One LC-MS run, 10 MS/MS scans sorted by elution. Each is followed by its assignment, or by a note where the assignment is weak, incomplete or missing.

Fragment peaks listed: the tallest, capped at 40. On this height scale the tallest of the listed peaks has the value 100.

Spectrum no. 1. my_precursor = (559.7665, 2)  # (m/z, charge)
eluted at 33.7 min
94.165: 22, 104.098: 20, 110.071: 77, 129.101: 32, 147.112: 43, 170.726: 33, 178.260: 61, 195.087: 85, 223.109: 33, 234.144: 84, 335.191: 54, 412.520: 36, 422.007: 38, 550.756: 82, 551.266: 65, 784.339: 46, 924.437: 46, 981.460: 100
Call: HGSAC[+71.0371]ASVTSK (confidence 0.90)
Precursor neutral mass: 1117.518 Da
Annotation:
y1 147.112
y2 234.144
y3 335.191
y9 924.437
y10 981.460
b2 195.087
b8 784.339
y1-H2O 129.101
prec-H2O++ 550.756
imm. H 110.071

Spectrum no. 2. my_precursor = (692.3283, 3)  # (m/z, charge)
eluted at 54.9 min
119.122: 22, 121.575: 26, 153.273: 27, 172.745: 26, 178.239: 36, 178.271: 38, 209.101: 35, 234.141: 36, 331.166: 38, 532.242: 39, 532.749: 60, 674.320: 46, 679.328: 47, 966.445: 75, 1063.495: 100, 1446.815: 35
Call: AHNVSTSINSPSTDNDSISK picked at isotope +1 (confidence 0.60)
Precursor neutral mass: 2073.963 Da (M+1 peak)
Annotation:
y2 234.141
y9 966.445
y10 1063.495
y10++ 532.242
b2 209.101
b7-H2O 679.328

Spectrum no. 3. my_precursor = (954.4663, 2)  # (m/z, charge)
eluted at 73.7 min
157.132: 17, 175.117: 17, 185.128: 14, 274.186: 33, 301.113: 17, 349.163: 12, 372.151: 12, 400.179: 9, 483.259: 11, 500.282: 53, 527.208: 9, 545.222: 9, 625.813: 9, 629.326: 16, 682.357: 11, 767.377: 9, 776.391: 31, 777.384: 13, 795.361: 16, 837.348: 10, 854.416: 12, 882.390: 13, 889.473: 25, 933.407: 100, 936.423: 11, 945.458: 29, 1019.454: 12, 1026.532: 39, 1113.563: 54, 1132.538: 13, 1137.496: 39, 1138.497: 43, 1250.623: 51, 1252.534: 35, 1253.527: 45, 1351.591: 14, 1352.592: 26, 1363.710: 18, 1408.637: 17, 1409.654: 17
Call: AENTELHSHIFEPEVR (confidence 0.99)
Modifications: none; Error: +0.4 ppm; Precursor neutral mass: 1906.918 Da; Order not fixed by the main ion series: A1-E2, N3-E5, P13-E14
Annotation:
y1 175.117
y2 274.186
y4 500.282
y5 629.326
y6 776.391
y7 889.473
y8 1026.532
y9 1113.563
y10 1250.623
y10++ 625.813
y11 1363.710
y11++ 682.357
y14++ 854.416
b5 545.222
b7 795.361
b8 882.390
b9 1019.454
b10 1132.538
b12 1408.637
y4-NH3 483.259
b5-H2O 527.208
prec-H2O++ 945.458

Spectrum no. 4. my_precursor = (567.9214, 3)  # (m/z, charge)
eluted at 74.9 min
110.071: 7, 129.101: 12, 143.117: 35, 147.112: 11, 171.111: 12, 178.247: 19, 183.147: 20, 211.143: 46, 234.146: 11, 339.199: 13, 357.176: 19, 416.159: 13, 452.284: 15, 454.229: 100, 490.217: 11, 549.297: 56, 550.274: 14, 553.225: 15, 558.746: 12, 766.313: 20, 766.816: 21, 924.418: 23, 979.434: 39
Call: GLDYHHPDFEQESK (confidence 0.90)
Modifications: none; Error: -0.4 ppm; Precursor neutral mass: 1700.742 Da; Order not fixed by the main ion series: G1-L2, D3-H5, P7-E12
Annotation:
y1 147.112
y2 234.146
y8 979.434
y8++ 490.217
y9++ 558.746
y12++ 766.313
b2 171.111
y1-H2O 129.101
a2 143.117
imm. H 110.071
y12++ isotope 766.816

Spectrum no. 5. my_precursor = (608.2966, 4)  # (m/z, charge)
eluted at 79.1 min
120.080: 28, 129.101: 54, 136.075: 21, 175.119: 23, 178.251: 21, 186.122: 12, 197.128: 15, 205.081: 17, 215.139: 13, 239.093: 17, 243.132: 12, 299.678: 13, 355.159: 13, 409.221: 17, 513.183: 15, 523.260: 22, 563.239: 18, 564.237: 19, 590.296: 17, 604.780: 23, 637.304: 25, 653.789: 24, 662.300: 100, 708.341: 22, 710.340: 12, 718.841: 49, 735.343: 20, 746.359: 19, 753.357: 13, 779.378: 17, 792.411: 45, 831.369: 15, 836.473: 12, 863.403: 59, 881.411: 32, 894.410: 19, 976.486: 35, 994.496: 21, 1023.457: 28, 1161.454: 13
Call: ELFHPEQLIN[Deamidated]GKEDAANNYAR (confidence 0.90)
Modifications: deamidation on N10; Error: -1.6 ppm; Precursor neutral mass: 2429.157 Da; Order not fixed by the main ion series: E1-L2, F3-E6, G11-K12, Y19-A20
Annotation:
y1 175.119
y3 409.221
y4 523.260
y5 637.304
y6 708.341
y7 779.378
y8 894.410
y9 1023.457
y11++ 604.780
y12++ 662.300
y13++ 718.841
b2 243.132
b6 753.357
b7 881.411
b8 994.496
y12-NH3++ 653.789
b6-H2O 735.343
b7-H2O 863.403
b8-H2O 976.486
a2 215.139
internal GK 186.122
internal PEQ 355.159
imm. F 120.080
imm. Y 136.075

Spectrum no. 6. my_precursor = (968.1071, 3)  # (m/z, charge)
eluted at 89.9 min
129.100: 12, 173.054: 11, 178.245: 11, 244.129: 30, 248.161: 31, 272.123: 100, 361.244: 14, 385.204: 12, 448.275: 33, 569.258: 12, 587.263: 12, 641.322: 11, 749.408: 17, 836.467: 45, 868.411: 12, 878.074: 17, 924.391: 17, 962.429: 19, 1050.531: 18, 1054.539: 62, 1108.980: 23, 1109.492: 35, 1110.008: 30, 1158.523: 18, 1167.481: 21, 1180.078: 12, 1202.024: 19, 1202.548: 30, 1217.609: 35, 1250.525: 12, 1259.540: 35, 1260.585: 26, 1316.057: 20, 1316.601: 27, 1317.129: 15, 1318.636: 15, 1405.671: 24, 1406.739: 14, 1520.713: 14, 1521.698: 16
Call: DGVLDSVTDQDSKDSTYSMSSTLSLTK plus a sodium ion in place of a proton (+21.982 Da), site not determined (confidence 0.90)
Precursor neutral mass: 2901.299 Da
Annotation:
y2 248.161
y3 361.244
y4 448.275
y8 836.467
y10 1054.539
y11 1217.609
y12 1318.636
y13 1405.671
y14 1520.713
y16++ 868.411
y20++ 1108.980
y21++ 1158.523
y22++ 1202.024
y23++ 1259.540
b2 173.054
b3 272.123
b4 385.204
b6 587.263
b11 1167.481
y1-H2O 129.100
y23-H2O++ 1250.525
b6-H2O 569.258
a3 244.129
prec-NH3+++ 962.429

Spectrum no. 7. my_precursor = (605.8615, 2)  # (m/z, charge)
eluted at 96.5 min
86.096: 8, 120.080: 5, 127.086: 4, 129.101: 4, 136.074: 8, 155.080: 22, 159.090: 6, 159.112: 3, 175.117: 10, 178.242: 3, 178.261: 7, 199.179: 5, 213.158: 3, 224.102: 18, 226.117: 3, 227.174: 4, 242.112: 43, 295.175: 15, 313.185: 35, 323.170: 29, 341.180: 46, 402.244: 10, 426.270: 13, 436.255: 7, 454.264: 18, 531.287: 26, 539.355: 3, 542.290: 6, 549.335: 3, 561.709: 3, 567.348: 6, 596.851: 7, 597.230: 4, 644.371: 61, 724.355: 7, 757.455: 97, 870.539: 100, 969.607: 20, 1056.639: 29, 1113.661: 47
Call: PGSVILLENLR (confidence 0.99)
Modifications: none; Error: +0.3 ppm; Precursor neutral mass: 1209.708 Da; Order not fixed by the main ion series: N9-L10
Annotation:
y1 175.117
y3 402.244
y4 531.287
y5 644.371
y6 757.455
y7 870.539
y8 969.607
y9 1056.639
y10 1113.661
b2 155.080
b3 242.112
b4 341.180
b5 454.264
b6 567.348
b3-H2O 224.102
b4-H2O 323.170
b5-H2O 436.255
b6-H2O 549.335
a2 127.086
a4 313.185
a5 426.270
a6 539.355
prec-H2O++ 596.851
internal IL-CO 199.179
internal VI 213.158
internal IL 227.174
imm. L/I 86.096

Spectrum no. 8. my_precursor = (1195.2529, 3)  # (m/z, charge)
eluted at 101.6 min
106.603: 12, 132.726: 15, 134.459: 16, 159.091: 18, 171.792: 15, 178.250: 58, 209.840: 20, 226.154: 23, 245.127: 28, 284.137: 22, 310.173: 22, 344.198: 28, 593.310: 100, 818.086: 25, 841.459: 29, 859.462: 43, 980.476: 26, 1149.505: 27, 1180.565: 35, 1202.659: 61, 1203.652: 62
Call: VGYNPKTVPFVPISGWNGDNM[Oxidation]IEATTNAPWYK picked at isotope +1 (confidence 0.45); else VGYNPKTVPFVPISGW[Oxidation]NGDNMIEATTNAPWYK picked at isotope +1 (confidence 0.10)
These differ only in where the modification sits.
Precursor neutral mass: 3582.737 Da (M+1 peak)
Annotation, taking the likeliest candidate:
y2 310.173
y4 593.310
y8 980.476
y10 1180.565
b8 859.462
b11 1202.659
b8-H2O 841.459
internal PK 226.154
internal PF 245.127
internal PW 284.137
internal VPF 344.198
imm. W 159.091
b11 isotope 1203.652

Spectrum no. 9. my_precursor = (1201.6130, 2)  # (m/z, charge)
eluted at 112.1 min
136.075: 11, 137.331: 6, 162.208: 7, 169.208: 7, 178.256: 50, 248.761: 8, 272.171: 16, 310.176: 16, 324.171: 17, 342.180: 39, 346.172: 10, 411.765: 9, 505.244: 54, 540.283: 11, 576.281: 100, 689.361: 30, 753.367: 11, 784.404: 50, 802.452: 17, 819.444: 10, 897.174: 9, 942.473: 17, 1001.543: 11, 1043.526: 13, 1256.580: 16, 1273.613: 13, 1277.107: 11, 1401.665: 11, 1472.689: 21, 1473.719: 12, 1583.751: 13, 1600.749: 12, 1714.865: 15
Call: [Acetyl]-LWYAILQAQTETGTPFMVYK (confidence 0.90)
Modifications: acetylation on the N-terminus; Error: +3.6 ppm; Precursor neutral mass: 2401.211 Da; Order not fixed by the main ion series: L1-W2, T10-E11, G13-T14, P15-F16, M17-V18, Y19-K20
Annotation:
y2 310.176
y4 540.283
y6 784.404
y8 942.473
y9 1043.526
y11 1273.613
y12 1401.665
y13 1472.689
y14 1600.749
b2 342.180
b3 505.244
b4 576.281
b5 689.361
b6 802.452
b8 1001.543
y11-NH3 1256.580
y14-NH3 1583.751
b2-H2O 324.171
internal TPF 346.172
imm. Y 136.075

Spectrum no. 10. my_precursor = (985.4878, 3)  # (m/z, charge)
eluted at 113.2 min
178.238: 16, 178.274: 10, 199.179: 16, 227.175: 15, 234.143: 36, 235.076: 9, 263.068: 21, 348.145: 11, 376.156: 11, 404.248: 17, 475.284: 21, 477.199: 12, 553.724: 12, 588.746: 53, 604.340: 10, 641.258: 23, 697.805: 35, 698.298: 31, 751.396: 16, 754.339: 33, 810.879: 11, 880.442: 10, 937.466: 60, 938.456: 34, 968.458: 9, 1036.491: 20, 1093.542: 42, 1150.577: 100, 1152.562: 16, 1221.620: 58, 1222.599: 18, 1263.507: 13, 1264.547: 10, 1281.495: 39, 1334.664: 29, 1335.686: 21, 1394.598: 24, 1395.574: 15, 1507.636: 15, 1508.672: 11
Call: N[+0.9840]M[+15.9949]ITGTSQADC[+71.0371]AILIIAGGVGEFEAGISK (confidence 0.90)
Precursor neutral mass: 2953.442 Da
Annotation:
y2 234.143
y4 404.248
y5 475.284
y6 604.340
y7 751.396
y8 880.442
y9 937.466
y11 1093.542
y12 1150.577
y13 1221.620
b2 263.068
b3 376.156
b4 477.199
b12 1281.495
b13 1394.598
b12-H2O 1263.507
a2 235.076
internal IL-CO 199.179
internal IL 227.175

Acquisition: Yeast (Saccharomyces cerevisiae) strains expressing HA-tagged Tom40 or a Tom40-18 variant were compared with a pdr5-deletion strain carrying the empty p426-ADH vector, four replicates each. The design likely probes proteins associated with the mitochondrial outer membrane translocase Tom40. Conditions of this sample: organism: Saccharomyces cerevisiae. The peptides come from proteins digested with trypsin. Spectra were acquired by HCD fragmentation.